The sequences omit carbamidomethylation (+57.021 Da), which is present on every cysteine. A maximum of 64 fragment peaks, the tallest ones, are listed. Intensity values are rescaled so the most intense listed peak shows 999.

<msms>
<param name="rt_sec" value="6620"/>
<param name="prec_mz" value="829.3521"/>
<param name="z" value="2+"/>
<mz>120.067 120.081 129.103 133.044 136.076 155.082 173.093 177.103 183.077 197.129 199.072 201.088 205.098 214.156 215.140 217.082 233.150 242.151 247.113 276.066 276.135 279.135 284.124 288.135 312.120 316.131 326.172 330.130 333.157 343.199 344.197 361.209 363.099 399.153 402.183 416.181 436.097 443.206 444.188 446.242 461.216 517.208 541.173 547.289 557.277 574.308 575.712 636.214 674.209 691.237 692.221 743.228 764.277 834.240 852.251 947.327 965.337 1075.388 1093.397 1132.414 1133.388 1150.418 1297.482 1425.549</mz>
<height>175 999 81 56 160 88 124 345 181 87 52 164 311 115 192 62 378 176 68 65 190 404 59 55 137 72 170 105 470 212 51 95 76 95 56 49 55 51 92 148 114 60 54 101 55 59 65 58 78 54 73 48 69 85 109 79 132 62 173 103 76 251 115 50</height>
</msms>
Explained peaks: 120.067 -> y1+; 233.150 -> y2+; 361.209 -> y3+; 201.088 -> b2+; 330.130 -> b3+; 692.221 -> b6+; 852.251 -> b7+; 965.337 -> b8+; 1093.397 -> b9+; 1150.418 -> b10+; 1297.482 -> b11+; 1425.549 -> b12+; 215.140 -> y2-H2O+; 343.199 -> y3-H2O+; 547.289 -> y5-H2O+; 183.077 -> b2-H2O+; 312.120 -> b3-H2O+; 399.153 -> b4-H2O+; 674.209 -> b6-H2O+; 834.240 -> b7-H2O+; 947.327 -> b8-H2O+; 1075.388 -> b9-H2O+; 1132.414 -> b10-H2O+; 1133.388 -> b10-NH3+; 173.093 -> a2+; 177.103 -> internal GF-CO; 199.072 -> internal ES-H2O; 205.098 -> internal GF; 214.156 -> internal IQ-CO; 217.082 -> internal ES; 242.151 -> internal IQ; 276.066 -> internal CD; 276.135 -> internal FQ; 333.157 -> internal QGF; 363.099 -> internal SCD; 402.183 -> internal CIQ; 436.097 -> internal CDC; 446.242 -> internal IQGF; 461.216 -> internal QGFQ; 517.208 -> internal DCIQ; 120.081 -> Imm-F; 133.044 -> Imm-C(cam)
Peptide matches:
  EAESCDCIQGFQLT - 50%
  EAESCDCLQGFQLT - 50%
I/L variants: identical fragment masses.
Observed mass: 1656.690 Da

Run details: In terms of species, the sample is from Nematostella vectensis. Three female polyps per tube frozen in liquid nitrogen, lysed in 8 M urea/400 mM ammonium bicarbonate, centrifuged, BCA assay; 10 µg protein analysed by LC-MS/MS on Q Exactive Plus, label-free quantification, technical triplicates. Sample conditions: material: whole polyps (3 females pooled); strain: North Carolina population; treatment: control (20 °C, normal conditions). Proteins were subjected to digestion with trypsin. Fragmentation used: HCD.